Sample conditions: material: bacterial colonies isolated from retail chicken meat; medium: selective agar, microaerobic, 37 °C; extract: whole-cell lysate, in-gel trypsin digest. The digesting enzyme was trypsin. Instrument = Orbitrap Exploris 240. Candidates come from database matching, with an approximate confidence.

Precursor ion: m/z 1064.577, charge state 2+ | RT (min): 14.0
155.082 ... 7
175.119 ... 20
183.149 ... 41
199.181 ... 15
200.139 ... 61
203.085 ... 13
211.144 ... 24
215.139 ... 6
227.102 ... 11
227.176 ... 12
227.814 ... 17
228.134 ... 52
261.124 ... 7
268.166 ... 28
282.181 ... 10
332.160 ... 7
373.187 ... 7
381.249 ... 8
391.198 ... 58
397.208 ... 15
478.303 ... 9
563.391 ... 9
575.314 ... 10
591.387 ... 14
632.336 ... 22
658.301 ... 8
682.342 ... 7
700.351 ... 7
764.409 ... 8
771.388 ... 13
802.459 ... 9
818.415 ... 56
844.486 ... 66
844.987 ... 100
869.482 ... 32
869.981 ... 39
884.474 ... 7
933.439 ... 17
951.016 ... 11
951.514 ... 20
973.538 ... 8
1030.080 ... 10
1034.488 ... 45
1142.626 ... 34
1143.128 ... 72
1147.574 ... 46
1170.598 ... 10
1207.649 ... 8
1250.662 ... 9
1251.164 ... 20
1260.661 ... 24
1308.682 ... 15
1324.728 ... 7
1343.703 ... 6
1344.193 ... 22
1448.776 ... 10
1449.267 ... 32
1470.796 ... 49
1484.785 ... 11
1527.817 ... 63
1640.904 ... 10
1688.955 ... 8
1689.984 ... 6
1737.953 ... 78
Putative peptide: NLYPIGPLLLTDWGPTTTR 0.99
Mods: none | Calculated mass: 2127.1364 Da | Share of listed intensity explained: 60% | Backbone bonds with an ion: 13 of 18 | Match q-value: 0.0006 | Observed mass: 2127.139 Da | Order taken from the database: N1-L2, P7-L8, P15-T18
Assignments: {"1737.953": "y16", "1527.817": "y14", "200.139": "a2", "391.198": "b3", "818.415": "y7", "228.134": "b2", "1470.796": "y13", "1147.574": "y10", "1034.488": "y9", "183.149": "PI-CO internal", "869.981": "y16++ 13C", "869.482": "y16++", "268.166": "PIG internal", "1260.661": "y11", "211.144": "PI internal", "632.336": "y6", "175.119": "y1", "951.514": "y17++ 13C", "933.439": "y8", "199.181": "LL-CO internal", "591.387": "PIGPLL internal", "227.176": "LL internal", "951.016": "y17++", "1640.904": "y15", "575.314": "y5", "478.303": "PIGPL internal", "381.249": "IGPL internal", "764.409": "y14++", "155.082": "GP internal", "261.124": "YP internal", "373.187": "b3-H2O", "215.139": "LT internal"}